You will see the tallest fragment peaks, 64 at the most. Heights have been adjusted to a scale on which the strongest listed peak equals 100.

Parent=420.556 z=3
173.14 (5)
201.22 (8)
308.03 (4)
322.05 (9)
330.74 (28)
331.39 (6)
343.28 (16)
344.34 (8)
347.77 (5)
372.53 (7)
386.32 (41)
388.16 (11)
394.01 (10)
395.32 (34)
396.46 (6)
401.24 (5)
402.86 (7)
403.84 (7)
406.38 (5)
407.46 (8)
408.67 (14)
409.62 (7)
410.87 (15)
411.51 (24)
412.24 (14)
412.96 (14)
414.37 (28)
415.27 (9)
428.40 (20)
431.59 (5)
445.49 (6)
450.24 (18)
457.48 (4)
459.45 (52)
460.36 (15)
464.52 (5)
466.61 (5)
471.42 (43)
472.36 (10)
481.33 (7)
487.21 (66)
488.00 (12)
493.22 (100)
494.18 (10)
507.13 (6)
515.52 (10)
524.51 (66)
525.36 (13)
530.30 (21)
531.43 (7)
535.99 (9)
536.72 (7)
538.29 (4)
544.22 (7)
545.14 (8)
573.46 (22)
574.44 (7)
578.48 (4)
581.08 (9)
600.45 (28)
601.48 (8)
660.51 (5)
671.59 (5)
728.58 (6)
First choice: RVGM(ox)ISEGAPAR, high
PTMs: oxidation on M4 | Formula: C51H90N18O17S | Theoretical neutral mass: 1258.6452 Da | Matched intensity: 34% | Bonds covered: 5 of 11 | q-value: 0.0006 | Neutral mass: 1258.646 Da | Order not fixed by the main ion series: R1-I5, P10-R12
Annotated peaks:
173.14 (5) (unassigned)
201.22 (8) (unassigned)
308.03 (4) (unassigned)
322.05 (9) (unassigned)
330.74 (28) (b6²⁺)
331.39 (6) (unassigned)
343.28 (16) (y3)
344.34 (8) (unassigned)
347.77 (5) (unassigned)
372.53 (7) (unassigned)
386.32 (41) (b7-H2O²⁺)
388.16 (11) (unassigned)
394.01 (10) (unassigned)
395.32 (34) (b7²⁺)
396.46 (6) (unassigned)
401.24 (5) (unassigned)
402.86 (7) (unassigned)
403.84 (7) (unassigned)
406.38 (5) (unassigned)
407.46 (8) (unassigned)
408.67 (14) (unassigned)
409.62 (7) (unassigned)
410.87 (15) (unassigned)
411.51 (24) (unassigned)
412.24 (14) (unassigned)
412.96 (14) (unassigned)
414.37 (28) (y4)
415.27 (9) (y4 isotope)
428.40 (20) (unassigned)
431.59 (5) (unassigned)
445.49 (6) (unassigned)
450.24 (18) (unassigned)
457.48 (4) (unassigned)
459.45 (52) (b9²⁺)
460.36 (15) (unassigned)
464.52 (5) (unassigned)
466.61 (5) (unassigned)
471.42 (43) (y5)
472.36 (10) (y5 isotope)
481.33 (7) (unassigned)
487.21 (66) (unassigned)
488.00 (12) (unassigned)
493.22 (100) (unassigned)
494.18 (10) (unassigned)
507.13 (6) (unassigned)
515.52 (10) (unassigned)
524.51 (66) (unassigned)
525.36 (13) (unassigned)
530.30 (21) (unassigned)
531.43 (7) (unassigned)
535.99 (9) (unassigned)
536.72 (7) (unassigned)
538.29 (4) (unassigned)
544.22 (7) (unassigned)
545.14 (8) (unassigned)
573.46 (22) (b5)
574.44 (7) (b5 isotope)
578.48 (4) (unassigned)
581.08 (9) (unassigned)
600.45 (28) (y6)
601.48 (8) (y6 isotope)
660.51 (5) (b6)
671.59 (5) (unassigned)
728.58 (6) (unassigned)

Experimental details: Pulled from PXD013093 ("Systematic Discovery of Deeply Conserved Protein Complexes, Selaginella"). Organism: Selaginella moellendorffii. Experimental condition: run type: fraction series; material: green tissue; extract: native protein extract, size exclusion chromatography; fraction: SEC fraction 23. Peptides were generated by digestion with trypsin. Note that the instrument was Orbitrap Fusion Lumos. Fragment m/z values are accurate only to about 0.5.